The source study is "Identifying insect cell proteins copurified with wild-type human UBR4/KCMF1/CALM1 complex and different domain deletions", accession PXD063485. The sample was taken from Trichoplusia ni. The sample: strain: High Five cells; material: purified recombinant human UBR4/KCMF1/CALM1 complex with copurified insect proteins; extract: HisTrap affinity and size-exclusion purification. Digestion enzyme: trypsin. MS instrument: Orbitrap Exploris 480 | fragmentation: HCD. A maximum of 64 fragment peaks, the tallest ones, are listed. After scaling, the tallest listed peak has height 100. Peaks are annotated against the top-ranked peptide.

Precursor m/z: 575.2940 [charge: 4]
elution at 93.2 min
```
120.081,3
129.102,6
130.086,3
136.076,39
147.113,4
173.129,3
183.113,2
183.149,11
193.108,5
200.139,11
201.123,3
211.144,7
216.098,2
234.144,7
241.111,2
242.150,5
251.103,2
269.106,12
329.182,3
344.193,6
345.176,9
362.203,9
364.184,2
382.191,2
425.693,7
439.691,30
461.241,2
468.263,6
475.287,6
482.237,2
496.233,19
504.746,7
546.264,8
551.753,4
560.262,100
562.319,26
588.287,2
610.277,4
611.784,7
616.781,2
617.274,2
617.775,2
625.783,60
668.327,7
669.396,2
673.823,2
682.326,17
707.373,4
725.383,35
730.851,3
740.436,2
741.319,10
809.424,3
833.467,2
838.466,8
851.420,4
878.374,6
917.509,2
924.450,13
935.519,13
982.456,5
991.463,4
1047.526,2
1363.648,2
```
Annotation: y1 +K 147.113, y2 +S 234.144, y3 +Q 362.203, y4 +I 475.287, y5 +S 562.319, y6 +Y 725.383, y7 +L 838.466, y8 +P 935.519, y8^2 468.263, b2 +HM 269.106, b3 +L 382.191, b4 +N 496.233, b5 +N 610.277, b6 +M 741.319, b7 +H 878.374, b7^2 439.691, b8 +I 991.463, b9^2 +Q 560.262, b10^2 +M 625.783, b11 +L 1363.648, b11^2 682.326, b12^2 +P 730.851, y1-18 129.102, y1-17 130.086, y3-18 344.193, y3-17 345.176, y6-18 707.373, y8-18 917.509, b3-18 364.184, b9-17^2 551.753, b10-18^2 616.781, b10-17^2 617.274, a2 241.111, int. SI-28 173.129, int. SI-18 183.113, int. LP-28 183.149, int. SI 201.123, int. LP 211.144, int. QS 216.098, int. IQ 242.150, int. YS 251.103, int. SIQ 329.182, int. PLYS 461.241, Y immonium 136.076, b10-17^2 M+1 617.775
Peptide candidates:
* HMLNNMHIQMLPLYSIQSK, near certain
Modified residues: none
Molecular formula: C101H164N28O27S3
Calculated mass: 2297.1483 Da
Error: -0.6 ppm
Bond coverage: 17 of 18
Organism: Trichoplusia ni
Neutral mass: 2297.147 Da